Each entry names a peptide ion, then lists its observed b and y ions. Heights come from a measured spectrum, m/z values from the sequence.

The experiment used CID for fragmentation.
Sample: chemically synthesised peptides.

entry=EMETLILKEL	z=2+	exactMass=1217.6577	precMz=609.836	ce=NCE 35
#1 mz: 261.090, int: 13 = b2
#2 mz: 364.749, int: 100 = y6^2
#3 mz: 389.239, int: 35 = y3
#4 mz: 479.795, int: 83 = y8^2
#5 mz: 502.324, int: 48 = y4
#6 mz: 544.289, int: 70 = b9^2
#7 mz: 545.315, int: 39 = y9^2
#8 mz: 717.349, int: 22 = b6
#9 mz: 728.492, int: 9 = y6
#10 mz: 830.433, int: 22 = b7
#11 mz: 958.528, int: 30 = b8
#12 mz: 1087.570, int: 22 = b9

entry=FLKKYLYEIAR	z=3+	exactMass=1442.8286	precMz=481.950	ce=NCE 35
#1 mz: 175.119, int: 7 = y1
#2 mz: 246.156, int: 9 = y2
#3 mz: 261.160, int: 12 = b2
#4 mz: 326.177, int: 9 = y5^2
#5 mz: 340.710, int: 5 = b5^2
#6 mz: 359.240, int: 46 = y3
#7 mz: 389.255, int: 4 = b3
#8 mz: 397.252, int: 13 = b6^2
#9 mz: 464.250, int: 15 = y7^2
#10 mz: 488.283, int: 40 = y4
#11 mz: 517.350, int: 3 = b4
#12 mz: 528.298, int: 27 = y8^2
#13 mz: 543.305, int: 10 = b8^2
#14 mz: 592.345, int: 100 = y9^2
#15 mz: 599.847, int: 3 = b9^2
#16 mz: 635.366, int: 6 = b10^2
#17 mz: 648.887, int: 31 = y10^2
#18 mz: 651.346, int: 52 = y5
#19 mz: 680.413, int: 5 = b5
#20 mz: 764.430, int: 7 = y6
#21 mz: 793.497, int: 9 = b6
#22 mz: 927.493, int: 13 = y7
#23 mz: 956.560, int: 1 = b7
#24 mz: 1055.588, int: 5 = y8

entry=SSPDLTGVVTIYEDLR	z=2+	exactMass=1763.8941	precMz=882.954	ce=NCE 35
#1 mz: 288.203, int: 9 = y2
#2 mz: 403.230, int: 5 = y3
#3 mz: 500.235, int: 7 = b5
#4 mz: 532.273, int: 10 = y4
#5 mz: 582.817, int: 16 = y10^2
#6 mz: 601.283, int: 9 = b6
#7 mz: 658.304, int: 3 = b7
#8 mz: 695.336, int: 76 = y5
#9 mz: 747.396, int: 2 = y13^2
#10 mz: 757.373, int: 26 = b8
#11 mz: 808.420, int: 24 = y6
#12 mz: 839.438, int: 9 = y15^2
#13 mz: 856.441, int: 28 = b9
#14 mz: 909.468, int: 79 = y7
#15 mz: 957.489, int: 7 = b10
#16 mz: 1008.536, int: 100 = y8
#17 mz: 1070.573, int: 14 = b11
#18 mz: 1107.604, int: 17 = y9
#19 mz: 1164.626, int: 69 = y10
#20 mz: 1233.636, int: 7 = b12
#21 mz: 1265.674, int: 45 = y11
#22 mz: 1362.679, int: 3 = b13
#23 mz: 1378.758, int: 5 = y12
#24 mz: 1477.706, int: 5 = b14
#25 mz: 1590.790, int: 3 = b15

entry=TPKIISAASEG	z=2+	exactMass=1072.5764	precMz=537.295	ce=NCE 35
#1 mz: 199.108, int: 4 = b2
#2 mz: 205.082, int: 7 = y2
#3 mz: 292.114, int: 20 = y3
#4 mz: 327.203, int: 5 = b3
#5 mz: 363.151, int: 7 = y4
#6 mz: 391.742, int: 18 = b8^2
#7 mz: 434.188, int: 7 = y5
#8 mz: 435.258, int: 21 = b9^2
#9 mz: 438.245, int: 9 = y9^2
#10 mz: 440.287, int: 11 = b4
#11 mz: 486.772, int: 9 = y10^2
#12 mz: 499.779, int: 100 = b10^2
#13 mz: 521.220, int: 29 = y6
#14 mz: 553.371, int: 32 = b5
#15 mz: 634.304, int: 2 = y7
#16 mz: 640.403, int: 12 = b6
#17 mz: 711.440, int: 21 = b7
#18 mz: 747.388, int: 2 = y8
#19 mz: 782.477, int: 55 = b8
#20 mz: 869.509, int: 46 = b9
#21 mz: 875.483, int: 4 = y9

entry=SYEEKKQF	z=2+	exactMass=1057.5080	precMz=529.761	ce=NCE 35
#1 mz: 166.086, int: 8 = y1
#2 mz: 251.103, int: 63 = b2
#3 mz: 294.145, int: 12 = y2
#4 mz: 380.145, int: 20 = b3
#5 mz: 383.193, int: 2 = b6^2
#6 mz: 404.714, int: 41 = y6^2
#7 mz: 422.240, int: 27 = y3
#8 mz: 447.222, int: 82 = b7^2
#9 mz: 486.245, int: 43 = y7^2
#10 mz: 509.188, int: 24 = b4
#11 mz: 550.335, int: 45 = y4
#12 mz: 637.283, int: 8 = b5
#13 mz: 679.377, int: 65 = y5
#14 mz: 765.378, int: 59 = b6
#15 mz: 808.420, int: 100 = y6
#16 mz: 893.436, int: 8 = b7

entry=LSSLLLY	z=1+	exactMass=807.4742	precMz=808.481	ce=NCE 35
#1 mz: 288.155, int: 2 = b3
#2 mz: 295.165, int: 2 = y2
#3 mz: 401.239, int: 7 = b4
#4 mz: 408.249, int: 3 = y3
#5 mz: 514.324, int: 46 = b5
#6 mz: 521.333, int: 2 = y4
#7 mz: 608.365, int: 4 = y5
#8 mz: 627.408, int: 100 = b6
#9 mz: 695.397, int: 5 = y6

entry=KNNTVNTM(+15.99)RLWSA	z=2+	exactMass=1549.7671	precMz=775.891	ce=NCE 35
#1 mz: 557.304, int: 14 = b5
#2 mz: 594.811, int: 21 = b10^2
#3 mz: 632.352, int: 14 = y5
#4 mz: 671.347, int: 7 = b6
#5 mz: 687.851, int: 100 = b11^2
#6 mz: 711.843, int: 14 = y12^2
#7 mz: 731.367, int: 71 = b12^2
#8 mz: 880.435, int: 14 = y7
#9 mz: 994.477, int: 50 = y8
#10 mz: 1093.546, int: 21 = y9
#11 mz: 1188.615, int: 7 = b10
#12 mz: 1194.594, int: 14 = y10
#13 mz: 1308.636, int: 14 = y11
#14 mz: 1422.679, int: 21 = y12

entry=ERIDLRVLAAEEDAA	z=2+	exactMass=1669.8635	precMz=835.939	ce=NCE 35
#1 mz: 286.151, int: 2 = b2
#2 mz: 498.303, int: 2 = b8^2
#3 mz: 514.262, int: 47 = b4
#4 mz: 569.341, int: 3 = b10^2
#5 mz: 627.346, int: 1 = b5
#6 mz: 633.862, int: 12 = b11^2
#7 mz: 676.278, int: 1 = y7
#8 mz: 698.383, int: 10 = b12^2
#9 mz: 755.897, int: 100 = b13^2
#10 mz: 771.418, int: 22 = y14^2
#11 mz: 783.447, int: 2 = b6
#12 mz: 789.362, int: 2 = y8
#13 mz: 791.415, int: 14 = b14^2
#14 mz: 882.516, int: 2 = b7
#15 mz: 995.600, int: 1 = b8
#16 mz: 1044.532, int: 1 = y10
#17 mz: 1157.616, int: 63 = y11
#18 mz: 1272.643, int: 1 = y12
#19 mz: 1385.727, int: 2 = y13

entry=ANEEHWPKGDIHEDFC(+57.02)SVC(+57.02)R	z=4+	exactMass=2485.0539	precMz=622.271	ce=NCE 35
#1 mz: 186.087, int: 3 = b2
#2 mz: 217.613, int: 1 = y3^2
#3 mz: 261.129, int: 5 = y4^2
#4 mz: 315.130, int: 4 = b3
#5 mz: 335.150, int: 13 = y2
#6 mz: 341.144, int: 7 = y5^2
#7 mz: 384.159, int: 3 = b6^2
#8 mz: 388.840, int: 2 = b10^3
#9 mz: 403.831, int: 2 = y9^3
#10 mz: 414.678, int: 6 = y6^2
#11 mz: 426.535, int: 2 = b11^3
#12 mz: 434.218, int: 13 = y3
#13 mz: 441.525, int: 2 = y10^3
#14 mz: 444.173, int: 4 = b4
#15 mz: 472.192, int: 19 = y7^2
#16 mz: 496.733, int: 3 = b8^2
#17 mz: 515.236, int: 21 = b13^3
#18 mz: 521.250, int: 42 = y4
#19 mz: 525.244, int: 3 = b9^2
#20 mz: 536.713, int: 11 = y8^2
#21 mz: 541.573, int: 6 = y13^3
#22 mz: 553.578, int: 81 = b14^3
#23 mz: 573.924, int: 34 = y14^3
#24 mz: 581.231, int: 11 = b5
#25 mz: 582.757, int: 91 = b10^2
#26 mz: 602.601, int: 33 = b15^3
#27 mz: 605.242, int: 53 = y9^2
#28 mz: 635.951, int: 15 = y15^3
#29 mz: 639.299, int: 11 = b11^2
#30 mz: 655.944, int: 12 = b16^3
#31 mz: 661.784, int: 97 = y10^2
#32 mz: 681.281, int: 67 = y5
#33 mz: 684.955, int: 4 = b17^3
#34 mz: 707.829, int: 30 = b12^2
#35 mz: 719.298, int: 10 = y11^2
#36 mz: 724.651, int: 35 = y17^3
#37 mz: 747.809, int: 15 = y12^2
#38 mz: 767.665, int: 100 = y18^3
#39 mz: 771.321, int: 2 = b19^3
#40 mz: 772.350, int: 10 = b13^2
#41 mz: 805.680, int: 30 = y19^3
#42 mz: 811.856, int: 10 = y13^2
#43 mz: 828.349, int: 29 = y6
#44 mz: 829.863, int: 16 = b14^2
#45 mz: 860.383, int: 22 = y14^2
#46 mz: 864.363, int: 3 = b7
#47 mz: 903.398, int: 12 = b15^2
#48 mz: 943.376, int: 20 = y7
#49 mz: 953.422, int: 5 = y15^2
#50 mz: 983.413, int: 6 = b16^2
#51 mz: 1072.419, int: 16 = y8
#52 mz: 1076.463, int: 1 = b18^2

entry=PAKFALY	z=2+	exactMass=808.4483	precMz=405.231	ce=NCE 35
#1 mz: 169.097, int: 8 = b2
#2 mz: 182.081, int: 72 = y1
#3 mz: 295.165, int: 15 = y2
#4 mz: 297.192, int: 13 = b3
#5 mz: 314.694, int: 66 = b6^2
#6 mz: 366.202, int: 1 = y3
#7 mz: 444.261, int: 8 = b4
#8 mz: 513.271, int: 2 = y4
#9 mz: 515.298, int: 14 = b5
#10 mz: 628.382, int: 100 = b6
#11 mz: 641.366, int: 33 = y5
#12 mz: 712.403, int: 32 = y6

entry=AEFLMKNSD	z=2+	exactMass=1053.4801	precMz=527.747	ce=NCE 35
#1 mz: 201.087, int: 45 = b2
#2 mz: 221.077, int: 11 = y2
#3 mz: 297.631, int: 8 = y5^2
#4 mz: 335.120, int: 8 = y3
#5 mz: 348.155, int: 52 = b3
#6 mz: 417.713, int: 5 = b7^2
#7 mz: 427.707, int: 47 = y7^2
#8 mz: 461.239, int: 76 = b4
#9 mz: 463.215, int: 66 = y4
#10 mz: 492.229, int: 11 = y8^2
#11 mz: 592.280, int: 32 = b5
#12 mz: 594.255, int: 98 = y5
#13 mz: 707.339, int: 52 = y6
#14 mz: 720.375, int: 10 = b6
#15 mz: 834.418, int: 19 = b7
#16 mz: 854.408, int: 100 = y7
#17 mz: 921.450, int: 16 = b8